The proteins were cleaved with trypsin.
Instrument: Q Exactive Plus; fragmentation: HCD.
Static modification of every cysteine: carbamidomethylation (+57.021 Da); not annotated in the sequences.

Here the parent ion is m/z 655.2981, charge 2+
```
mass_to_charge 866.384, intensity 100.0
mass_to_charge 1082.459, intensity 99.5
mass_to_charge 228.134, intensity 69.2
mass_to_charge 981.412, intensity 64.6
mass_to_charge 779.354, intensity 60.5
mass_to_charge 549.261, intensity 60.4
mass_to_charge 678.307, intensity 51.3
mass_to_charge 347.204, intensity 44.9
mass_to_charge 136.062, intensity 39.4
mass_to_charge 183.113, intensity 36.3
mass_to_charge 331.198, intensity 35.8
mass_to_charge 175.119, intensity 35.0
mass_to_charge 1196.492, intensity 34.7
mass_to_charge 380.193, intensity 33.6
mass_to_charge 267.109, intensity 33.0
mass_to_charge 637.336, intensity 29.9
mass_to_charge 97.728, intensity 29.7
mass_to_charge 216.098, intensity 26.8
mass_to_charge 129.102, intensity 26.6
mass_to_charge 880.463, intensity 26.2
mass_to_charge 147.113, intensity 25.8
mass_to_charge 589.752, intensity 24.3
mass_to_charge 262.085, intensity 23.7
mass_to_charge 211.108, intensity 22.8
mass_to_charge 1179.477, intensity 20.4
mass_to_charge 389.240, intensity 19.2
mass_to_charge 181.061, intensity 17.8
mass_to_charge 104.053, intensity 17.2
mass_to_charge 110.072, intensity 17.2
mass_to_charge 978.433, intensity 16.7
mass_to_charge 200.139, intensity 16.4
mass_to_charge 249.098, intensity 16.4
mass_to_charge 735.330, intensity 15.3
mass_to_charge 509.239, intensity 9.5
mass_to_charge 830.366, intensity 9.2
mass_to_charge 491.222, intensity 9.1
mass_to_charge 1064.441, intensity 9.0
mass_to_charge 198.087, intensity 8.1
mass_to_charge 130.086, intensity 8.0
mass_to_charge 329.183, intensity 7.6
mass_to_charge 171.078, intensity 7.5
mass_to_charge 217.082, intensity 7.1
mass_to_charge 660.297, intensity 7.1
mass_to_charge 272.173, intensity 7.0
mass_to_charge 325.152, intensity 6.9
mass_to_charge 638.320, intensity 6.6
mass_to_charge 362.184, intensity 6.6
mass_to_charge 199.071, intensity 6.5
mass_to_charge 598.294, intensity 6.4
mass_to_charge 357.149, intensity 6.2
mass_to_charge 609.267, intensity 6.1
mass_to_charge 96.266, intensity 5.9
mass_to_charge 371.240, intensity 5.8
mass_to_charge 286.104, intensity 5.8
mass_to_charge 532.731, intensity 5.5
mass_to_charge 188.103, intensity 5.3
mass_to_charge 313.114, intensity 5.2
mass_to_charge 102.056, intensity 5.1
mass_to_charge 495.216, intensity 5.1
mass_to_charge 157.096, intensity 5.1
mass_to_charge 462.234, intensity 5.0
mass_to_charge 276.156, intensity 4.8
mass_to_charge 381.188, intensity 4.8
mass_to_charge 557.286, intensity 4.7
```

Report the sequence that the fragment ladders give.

The precursor ion at m/z 655.2981 carries charge 2+, so its neutral mass is 1308.582 Da.

Reading the y ions from the C-terminus, with water plus a proton (19.018) as the start:
y1 175.119: +156.101 = R
y3 347.204: +172.085 = perhaps A + T (order unknown)
y4 462.234: +115.030 = D
y5 549.261: +87.027 = S
y6 678.307: +129.046 = E
y7 779.354: +101.047 = T
y8 866.384: +87.030 = S
y9 981.412: +115.028 = D
y10 1082.459: +101.047 = T
y11 1196.492: +114.033 = N
Delta mass, final y ion to intact peptide (MH+): 113.10 = L/I

With a proton (1.007) as the starting point, the b ladder from the N-terminus reads:
b2 228.134: +227.127 = perhaps A + R, or L/I + N, or Q + V (order unknown)
b3 329.183: +101.049 = T
b 1064.441: +735.258 = an unassigned stretch
Between the last b ion and the whole peptide (MH+ - H2O): 227.14 = perhaps A + R, or L/I + N, or Q + V (order unknown)

The complement of y 347.204 lies 101.05 from b 1064.441: T
The complement of y 175.119 lies 71.04 from b 1064.441: A

Answer: the peptide is INTDSTESDTAR, with calculated mass 1308.579 Da. The masses do not tell L from I, so that choice is not read from the ladders.

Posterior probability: 0.99
Peak identities: y8 (866.384), y10 (1082.459), b2 (228.134), y9 (981.412), y7 (779.354), y5 (549.261), y6 (678.307), y3 (347.204), y1 (175.119), y11 (1196.492), internal-NT (216.098), y11-H2O 2+ (589.752), b2-NH3 (211.108), y11-NH3 (1179.477), a2 (200.139), b10 (1064.441), internal-NT-H2O (198.087), b3 (329.183), internal-TD (217.082), y6-H2O (660.297), internal-TD-H2O (199.071), y10-H2O 2+ (532.731), internal-NT-CO (188.103), immonium E (102.056), y4 (462.234)